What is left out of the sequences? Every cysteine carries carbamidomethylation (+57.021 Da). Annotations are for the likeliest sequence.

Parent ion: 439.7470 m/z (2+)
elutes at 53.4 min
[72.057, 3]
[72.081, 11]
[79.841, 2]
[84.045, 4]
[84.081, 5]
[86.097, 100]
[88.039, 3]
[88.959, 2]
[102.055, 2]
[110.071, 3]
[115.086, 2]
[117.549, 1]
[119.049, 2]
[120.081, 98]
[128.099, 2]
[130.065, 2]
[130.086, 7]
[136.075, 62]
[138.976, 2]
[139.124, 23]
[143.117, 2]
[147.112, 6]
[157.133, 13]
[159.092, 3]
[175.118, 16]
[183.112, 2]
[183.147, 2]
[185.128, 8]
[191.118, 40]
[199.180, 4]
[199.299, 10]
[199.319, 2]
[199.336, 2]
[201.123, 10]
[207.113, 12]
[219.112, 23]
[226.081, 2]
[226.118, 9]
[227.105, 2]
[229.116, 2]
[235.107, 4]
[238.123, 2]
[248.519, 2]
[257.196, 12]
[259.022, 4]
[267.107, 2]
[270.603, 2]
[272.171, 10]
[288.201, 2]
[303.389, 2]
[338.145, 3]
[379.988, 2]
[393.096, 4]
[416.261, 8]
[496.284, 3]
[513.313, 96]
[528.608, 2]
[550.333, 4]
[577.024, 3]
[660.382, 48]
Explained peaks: 84.045 -> imm(Q-NH3) | 86.097 -> imm(L/I) | 120.081 -> imm(F) | 175.118 -> y_1 | 191.118 -> a_2 | 219.112 -> b_2 | 226.118 -> internal PQ | 288.201 -> y_2 | 416.261 -> y_3 | 496.284 -> y_4-NH3 | 513.313 -> y_4 | 660.382 -> y_5
Possible peptides:
  AFFPQLR | firm, 98%
Modified residues: none
Formula: C43H63N11O9
Precursor error: -1.8 ppm
Explained intensity: 62%
Stretches of unproven order: A1-F2

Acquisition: The sample under study is from Schistosoma mansoni. Sample conditions: material: esophageal fragment of adult worm; time: adult, 45 days after mouse infection. Peptides were generated by digestion with trypsin. The spectra were recorded on Q Exactive HF.